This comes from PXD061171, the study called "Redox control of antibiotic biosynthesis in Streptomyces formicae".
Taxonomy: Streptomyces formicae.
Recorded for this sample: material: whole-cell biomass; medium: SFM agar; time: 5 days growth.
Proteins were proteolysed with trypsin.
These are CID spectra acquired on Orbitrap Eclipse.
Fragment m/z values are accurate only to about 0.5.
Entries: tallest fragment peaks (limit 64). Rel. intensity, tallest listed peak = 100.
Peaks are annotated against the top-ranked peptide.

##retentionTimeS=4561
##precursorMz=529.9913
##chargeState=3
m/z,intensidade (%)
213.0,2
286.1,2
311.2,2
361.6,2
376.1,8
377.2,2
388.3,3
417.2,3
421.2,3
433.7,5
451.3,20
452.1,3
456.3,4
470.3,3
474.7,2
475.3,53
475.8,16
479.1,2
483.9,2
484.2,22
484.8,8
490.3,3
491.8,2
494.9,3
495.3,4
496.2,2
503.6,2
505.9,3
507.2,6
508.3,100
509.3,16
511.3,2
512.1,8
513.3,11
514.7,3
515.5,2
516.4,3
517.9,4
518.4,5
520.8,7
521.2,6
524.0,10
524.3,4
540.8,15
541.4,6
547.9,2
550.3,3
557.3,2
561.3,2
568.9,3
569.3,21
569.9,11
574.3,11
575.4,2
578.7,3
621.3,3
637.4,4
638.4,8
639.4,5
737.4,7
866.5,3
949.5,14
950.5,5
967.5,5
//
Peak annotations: y1 +K[TMTpro] at 451.3 | y2 +G at 508.3 | b2 +[TMTpro]-GI at 475.3 | b3 +V at 574.3 | b4 +Y at 737.4 | b5 +E at 866.5 | b5++ at 433.7 | b6 +T at 967.5 | b6++ at 484.2 | b7++ +I at 540.8 | b8++ +G at 569.3 | y2-H2O at 490.3 | b6-H2O at 949.5 | parent-H2O+++ at 524.0 | y1 isotope at 452.1 | y2 isotope at 509.3 | b3 isotope at 575.4 | b6-H2O isotope at 950.5
Putative peptide: [TMTpro]-GIVYETIGK[TMTpro]
Reliability: 0.50
Next best: [TMTpro]-GIVYETLGK[TMTpro] - 0.50